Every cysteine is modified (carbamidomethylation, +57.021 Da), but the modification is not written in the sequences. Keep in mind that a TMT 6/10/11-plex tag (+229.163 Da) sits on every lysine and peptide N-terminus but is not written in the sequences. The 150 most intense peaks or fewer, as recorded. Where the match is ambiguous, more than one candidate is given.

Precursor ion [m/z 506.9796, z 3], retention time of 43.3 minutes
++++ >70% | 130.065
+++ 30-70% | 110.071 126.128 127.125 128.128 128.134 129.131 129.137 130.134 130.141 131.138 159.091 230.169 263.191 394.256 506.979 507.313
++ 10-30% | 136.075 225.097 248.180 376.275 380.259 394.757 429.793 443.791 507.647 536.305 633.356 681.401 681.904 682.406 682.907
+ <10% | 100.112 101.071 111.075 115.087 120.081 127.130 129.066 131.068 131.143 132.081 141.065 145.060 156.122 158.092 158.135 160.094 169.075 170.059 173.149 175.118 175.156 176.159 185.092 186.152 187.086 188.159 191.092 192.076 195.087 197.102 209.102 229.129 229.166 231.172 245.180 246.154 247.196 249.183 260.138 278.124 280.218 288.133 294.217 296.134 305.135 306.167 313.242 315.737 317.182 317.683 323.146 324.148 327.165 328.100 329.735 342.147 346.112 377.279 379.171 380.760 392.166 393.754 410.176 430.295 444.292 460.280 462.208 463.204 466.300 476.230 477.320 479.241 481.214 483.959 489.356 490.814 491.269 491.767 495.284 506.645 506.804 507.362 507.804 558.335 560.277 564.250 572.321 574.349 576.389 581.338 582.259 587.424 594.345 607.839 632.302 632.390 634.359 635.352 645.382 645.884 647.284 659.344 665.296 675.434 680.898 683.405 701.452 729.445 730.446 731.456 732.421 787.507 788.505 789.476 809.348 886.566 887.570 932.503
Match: KAEVPCK - almost certain
Modified residues: only the fixed ones
Molecular formula: C59[13C]12H122N13[15N]3O17S
Theoretical neutral mass: 1517.9208 Da
Neutral mass: 1517.917 Da
Order not shown by the fragments: none
Peaks accounted for: tag reporter at 128.134, prec+++ at 506.979, prec+++ isotope at 507.313, b3++ at 394.256, tag reporter at 129.137, tag reporter at 126.128, cleaved tag at 230.169, tag reporter at 128.128, tag reporter at 131.138, tag reporter at 127.125, tag reporter at 129.131, tag reporter at 130.141, tag reporter at 130.134, y3+ at 633.356, y1+ at 376.275, prec+++ 2nd isotope at 507.647, b3++ isotope at 394.757, b4++ at 443.791, y2+ at 536.305, b3+ at 787.507, y3++ at 317.182, y3+ isotope at 634.359, b2++ at 329.735, tag reporter at 127.130, y1+ isotope at 377.279, b1++ at 294.217, b4++ isotope at 444.292, b3+ isotope at 788.505, y4+ at 732.421, b4+ at 886.566, cleaved tag isotope at 231.172, y6+ at 932.503, tag reporter at 131.143, b4+ isotope at 887.570, b1+ at 587.424, y3++ isotope at 317.683

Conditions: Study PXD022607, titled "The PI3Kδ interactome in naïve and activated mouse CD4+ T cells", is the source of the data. This one is from Mus musculus. The sample: material: CD4+ T cell blasts; extract: streptavidin affinity purification; mixed: p110δ-AviTag vs control pull-down, unstimulated vs TCR-stimulated. The sample was digested using trypsin. Acquisition: HCD on Q Exactive Plus.